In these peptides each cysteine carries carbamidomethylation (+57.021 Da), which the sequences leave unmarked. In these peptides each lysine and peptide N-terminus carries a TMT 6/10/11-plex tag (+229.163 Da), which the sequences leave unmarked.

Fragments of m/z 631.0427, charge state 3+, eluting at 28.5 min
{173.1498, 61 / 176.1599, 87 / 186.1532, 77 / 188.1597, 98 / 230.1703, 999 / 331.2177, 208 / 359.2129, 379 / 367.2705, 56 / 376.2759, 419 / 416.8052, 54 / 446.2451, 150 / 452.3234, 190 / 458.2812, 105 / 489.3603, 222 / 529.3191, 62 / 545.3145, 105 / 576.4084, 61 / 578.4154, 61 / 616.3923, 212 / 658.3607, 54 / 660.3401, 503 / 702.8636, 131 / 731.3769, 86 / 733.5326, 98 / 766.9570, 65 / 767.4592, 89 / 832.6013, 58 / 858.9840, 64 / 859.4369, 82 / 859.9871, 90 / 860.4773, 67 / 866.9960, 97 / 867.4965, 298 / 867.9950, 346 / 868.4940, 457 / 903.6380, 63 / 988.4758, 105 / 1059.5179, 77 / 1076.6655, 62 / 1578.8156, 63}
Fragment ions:
376.28 → y_1
733.53 → y_2
367.27 → y_2^2+
832.60 → y_3
416.81 → y_3^2+
903.64 → y_4
452.32 → y_4^2+
616.39 → y_7^2+
766.96 → y_10^2+
359.21 → b_1
446.25 → b_2
545.31 → b_3
660.34 → b_4
731.38 → b_5
859.44 → b_6
988.48 → b_7
1059.52 → b_8
331.22 → a_1
230.17 → cleaved tag
767.46 → y_10^2+ 13C
Leading candidate: ESVDAQEAVKK
P(correct): 0.99
Elemental formula: C74[13C]12H146N17[15N]3O26; Calculated monoisotopic mass: 1890.1031 Da; Mass error: +1.7 ppm; Intensity explained: 61%; Order taken from the database: none

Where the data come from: Derived from Mus musculus. Sample conditions: strain: C57BL/6 background; material: tibialis anterior muscle; health: mixed: healthy and Duchenne muscular dystrophy models; time: 16 weeks of age; multiplexed genotypes: wild type, mdx, mdx52 (3 mice each); fraction: IEF fraction 60. Protein cleavage by trypsin. The instrument in this experiment was Q Exactive; ions were fragmented by HCD.